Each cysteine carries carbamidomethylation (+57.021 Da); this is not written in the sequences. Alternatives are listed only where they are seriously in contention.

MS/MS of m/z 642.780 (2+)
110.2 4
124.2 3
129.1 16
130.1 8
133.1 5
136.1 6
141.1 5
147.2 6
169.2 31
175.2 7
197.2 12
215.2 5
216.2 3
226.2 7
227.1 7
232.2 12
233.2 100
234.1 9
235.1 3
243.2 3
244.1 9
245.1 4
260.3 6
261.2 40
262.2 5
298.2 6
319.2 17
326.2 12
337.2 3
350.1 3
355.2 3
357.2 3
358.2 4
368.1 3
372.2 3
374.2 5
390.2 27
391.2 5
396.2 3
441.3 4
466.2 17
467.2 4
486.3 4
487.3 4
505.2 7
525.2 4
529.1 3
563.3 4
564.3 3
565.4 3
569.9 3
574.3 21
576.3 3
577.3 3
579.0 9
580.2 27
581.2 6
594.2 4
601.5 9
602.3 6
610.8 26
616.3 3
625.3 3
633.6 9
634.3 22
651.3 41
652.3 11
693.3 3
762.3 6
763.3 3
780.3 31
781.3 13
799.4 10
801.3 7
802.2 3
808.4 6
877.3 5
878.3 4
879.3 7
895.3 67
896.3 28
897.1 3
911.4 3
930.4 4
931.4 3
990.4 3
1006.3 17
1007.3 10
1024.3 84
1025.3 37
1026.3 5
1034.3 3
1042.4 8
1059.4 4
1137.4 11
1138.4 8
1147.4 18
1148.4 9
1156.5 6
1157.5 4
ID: M[+15.9949]LEDEANFSGR [confident, 99%]
Modified residues: oxidation on M1
Molecular formula: C52H81N15O21S
Intensity explained: 62%
Organism: Drosophila melanogaster
Neutral mass: 1283.545 Da
Order taken from the database: none
Labelled peaks:
* 233.2 = a2
* 1024.3 = y9
* 895.3 = y8
* 651.3 = y6
* 261.2 = b2
* 1025.3 = y9 iso1
* 780.3 = y7
* 896.3 = y8 iso1
* 390.2 = b3
* 580.2 = y5
* 466.2 = y4
* 319.2 = y3
* 1006.3 = y9-18
* 781.3 = y7 iso1
* 326.2 = y6^2+
* 232.2 = y2
* 1137.4 = y10
* 652.3 = y6 iso1
* 1007.3 = y9-18 iso1
* 633.6 = p-18^2+
* 1138.4 = y10 iso1
* 505.2 = b4
* 175.2 = y1
* 801.3 = b7-18
* 762.3 = y7-18
* 581.2 = y5 iso1
* 877.3 = y8-18
* 215.2 = y2-17
* 391.2 = b3 iso1
* 487.3 = b4-18
* 563.3 = y5-17
* 467.2 = y4 iso1
* 243.2 = b2-18
* 372.2 = b3-18
* 616.3 = b5-18

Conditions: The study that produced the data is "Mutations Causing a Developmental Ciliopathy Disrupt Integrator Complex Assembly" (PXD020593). Species listed for the study: Drosophila melanogaster and Homo sapiens. Proteolysis: trypsin. Spectrometer: Orbitrap Fusion. Fragments were measured at unit resolution, so match them within 0.5 m/z.